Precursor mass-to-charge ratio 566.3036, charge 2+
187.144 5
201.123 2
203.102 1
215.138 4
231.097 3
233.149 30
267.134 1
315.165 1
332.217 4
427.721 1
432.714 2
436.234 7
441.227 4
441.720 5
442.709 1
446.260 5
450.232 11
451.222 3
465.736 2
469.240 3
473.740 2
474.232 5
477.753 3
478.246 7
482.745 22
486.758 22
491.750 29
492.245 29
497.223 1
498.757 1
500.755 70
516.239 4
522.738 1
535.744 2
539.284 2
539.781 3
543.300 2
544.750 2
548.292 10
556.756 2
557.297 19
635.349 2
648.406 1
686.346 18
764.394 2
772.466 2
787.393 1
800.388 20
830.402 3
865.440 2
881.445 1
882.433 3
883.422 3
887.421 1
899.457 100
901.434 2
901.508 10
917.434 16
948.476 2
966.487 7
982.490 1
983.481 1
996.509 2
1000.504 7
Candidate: TEERGLNVTL [confident, 99%]
Formula: C47H82N14O18
Calculated mass: 1130.5932 Da
Error: -0.4 ppm
Intensity explained: 71%
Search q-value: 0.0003
Neutral mass: 1130.593 Da
Order not fixed by the main ion series: T1-E2, G5-L6
Assignments:
- int(VT), 201.123
- a2, 203.102
- y2-H2O, 215.138
- b2, 231.097
- y2, 233.149
- int(NVT), 315.165
- y3, 332.217
- b8-H2O 2+, 441.227
- b8-NH3 2+, 441.720
- y4, 446.260
- b8 2+, 450.232
- b9-H2O 2+, 491.750
- b9-NH3 2+, 492.245
- b9 2+, 500.755
- b4, 516.239
- precursor-H2O 2+, 557.297
- b6, 686.346
- y7, 772.466
- b7, 800.388
- b8-H2O, 881.445
- b8-NH3, 882.433
- b8, 899.457
- y8, 901.508
- b9-H2O, 982.490
- b9-NH3, 983.481
- b9, 1000.504

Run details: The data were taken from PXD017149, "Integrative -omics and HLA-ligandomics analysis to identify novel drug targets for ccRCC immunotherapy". Source species: Homo sapiens. These peptides were analyzed without prior protease digestion. The instrument in this experiment was LTQ Orbitrap; ions were fragmented by CID.